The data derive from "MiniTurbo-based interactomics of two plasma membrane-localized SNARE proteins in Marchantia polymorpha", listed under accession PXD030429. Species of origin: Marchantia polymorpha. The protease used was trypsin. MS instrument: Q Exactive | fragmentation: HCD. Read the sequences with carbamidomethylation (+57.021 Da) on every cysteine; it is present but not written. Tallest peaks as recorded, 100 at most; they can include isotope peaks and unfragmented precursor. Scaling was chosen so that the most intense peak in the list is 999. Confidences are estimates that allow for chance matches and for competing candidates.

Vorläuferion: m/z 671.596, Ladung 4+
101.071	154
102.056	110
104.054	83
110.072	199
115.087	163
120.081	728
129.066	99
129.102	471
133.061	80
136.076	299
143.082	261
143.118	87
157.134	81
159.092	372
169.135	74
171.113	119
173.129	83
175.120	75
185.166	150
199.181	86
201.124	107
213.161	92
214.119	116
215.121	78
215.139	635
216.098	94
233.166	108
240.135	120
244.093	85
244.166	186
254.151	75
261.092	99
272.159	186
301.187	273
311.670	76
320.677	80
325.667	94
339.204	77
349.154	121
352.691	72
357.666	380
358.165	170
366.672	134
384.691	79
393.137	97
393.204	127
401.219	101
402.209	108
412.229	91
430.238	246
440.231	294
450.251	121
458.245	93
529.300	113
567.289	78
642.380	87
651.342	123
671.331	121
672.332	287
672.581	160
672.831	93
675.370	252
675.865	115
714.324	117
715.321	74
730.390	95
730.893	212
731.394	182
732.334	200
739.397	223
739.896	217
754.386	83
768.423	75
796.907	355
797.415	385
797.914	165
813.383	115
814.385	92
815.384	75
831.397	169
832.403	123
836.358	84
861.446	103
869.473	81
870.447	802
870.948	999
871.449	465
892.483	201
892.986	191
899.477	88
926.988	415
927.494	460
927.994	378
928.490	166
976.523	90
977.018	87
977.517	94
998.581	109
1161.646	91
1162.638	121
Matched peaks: 101.07 = immonium Q | 102.06 = a1 | 104.05 = immonium M | 120.08 = immonium F | 129.10 = y1-H2O | 136.08 = immonium Y | 185.17 = int. VL-CO | 213.16 = int. VL | 214.12 = int. VN | 216.10 = int. QS | 240.14 = b2-H2O | 244.09 = int. DQ | 244.17 = y2 | 301.19 = y3 | 339.20 = b3-H2O | 357.67 = b6-H2O²⁺ | 358.17 = b6-H2O²⁺ 13C | 366.67 = b6²⁺ | 529.30 = y5 | 567.29 = b5-H2O | 642.38 = y6 | 651.34 = y17³⁺ | 675.37 = y12²⁺ | 675.87 = y12²⁺ 13C | 714.32 = b6-H2O | 715.32 = b6-H2O 13C | 730.39 = y13-H2O²⁺ | 730.89 = y13-NH3²⁺ | 731.39 = y13-NH3²⁺ 13C | 732.33 = b6 | 739.40 = y13²⁺ | 739.90 = y13²⁺ 13C | 796.91 = y14²⁺ | 797.42 = y14²⁺ 13C | 797.91 = y14²⁺ 13C2 | 813.38 = b7-H2O | 814.39 = b7-H2O 13C | 815.38 = b7-H2O 13C2 | 831.40 = b7 | 832.40 = b7 13C | 861.45 = y15-H2O²⁺ | 870.45 = y15²⁺ | 870.95 = y15²⁺ 13C | 871.45 = y15²⁺ 13C2 | 926.99 = y16²⁺ | 927.49 = y16²⁺ 13C | 927.99 = y16²⁺ 13C2 | 928.49 = y16²⁺ 13C3 | 976.52 = y17²⁺ | 977.02 = y17²⁺ 13C | 977.52 = y17²⁺ 13C2 | 998.58 = y9 | 1161.65 = y10
Shortlist: {"EKVNNM(+15.99)VLFDQSTYDKLLVEGPK": "99%"}
Mods: oxidation on M6
Molecular formula: C119H191N29O39S
Intensity explained: 64%
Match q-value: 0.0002